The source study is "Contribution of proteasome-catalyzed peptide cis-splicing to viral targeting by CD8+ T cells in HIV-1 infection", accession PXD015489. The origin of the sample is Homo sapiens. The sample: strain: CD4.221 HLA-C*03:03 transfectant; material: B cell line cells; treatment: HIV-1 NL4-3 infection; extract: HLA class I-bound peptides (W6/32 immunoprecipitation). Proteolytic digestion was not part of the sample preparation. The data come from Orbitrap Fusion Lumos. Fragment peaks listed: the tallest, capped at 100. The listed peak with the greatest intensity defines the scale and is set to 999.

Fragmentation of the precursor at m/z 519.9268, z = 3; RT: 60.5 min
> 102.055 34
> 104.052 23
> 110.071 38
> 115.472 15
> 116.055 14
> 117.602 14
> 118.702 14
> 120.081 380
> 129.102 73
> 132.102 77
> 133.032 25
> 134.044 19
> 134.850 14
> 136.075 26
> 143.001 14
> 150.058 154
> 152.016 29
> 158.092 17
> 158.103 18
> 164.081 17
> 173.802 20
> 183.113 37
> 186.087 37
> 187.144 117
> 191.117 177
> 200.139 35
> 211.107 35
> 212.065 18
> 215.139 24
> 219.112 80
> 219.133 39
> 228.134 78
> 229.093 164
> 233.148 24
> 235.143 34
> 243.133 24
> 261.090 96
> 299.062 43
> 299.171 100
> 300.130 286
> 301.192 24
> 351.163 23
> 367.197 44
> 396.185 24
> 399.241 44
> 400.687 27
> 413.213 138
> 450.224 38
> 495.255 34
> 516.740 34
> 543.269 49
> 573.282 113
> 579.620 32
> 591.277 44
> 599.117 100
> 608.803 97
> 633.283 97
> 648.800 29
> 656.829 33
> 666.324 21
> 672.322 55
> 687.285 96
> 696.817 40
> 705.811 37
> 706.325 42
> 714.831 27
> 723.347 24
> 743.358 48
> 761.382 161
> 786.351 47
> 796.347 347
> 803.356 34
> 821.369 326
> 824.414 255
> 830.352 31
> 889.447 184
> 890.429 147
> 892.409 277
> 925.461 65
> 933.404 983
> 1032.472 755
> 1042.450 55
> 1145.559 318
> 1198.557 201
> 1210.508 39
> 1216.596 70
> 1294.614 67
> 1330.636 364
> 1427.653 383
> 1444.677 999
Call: INNAIVHYRDDLD (99%)
PTMs: none
Chemical formula: C67H104N20O23
Theoretical neutral mass: 1556.7583 Da
Bonds covered: 9 of 12
Order not fixed by the main ion series: R9-L12
Ions assigned: 110.071 (imm. H) | 134.044 (y1) | 136.075 (imm. Y) | 158.092 (internal-NA-CO) | 186.087 (internal-NA) | 200.139 (a2) | 211.107 (b2-NH3) | 228.134 (b2) | 229.093 (internal-NN) | 299.171 (internal-NAI) | 300.130 (internal-NNA) | 396.185 (b4-NH3) | 413.213 (b4) | 516.740 (y8++) | 573.282 (y9++) | 608.803 (y10++) | 633.283 (y5) | 796.347 (y6) | 933.404 (y7) | 1032.472 (y8) | 1145.559 (y9) | 1216.596 (y10) | 1294.614 (b11-NH3) | 1330.636 (y11) | 1427.653 (y12-NH3) | 1444.677 (y12)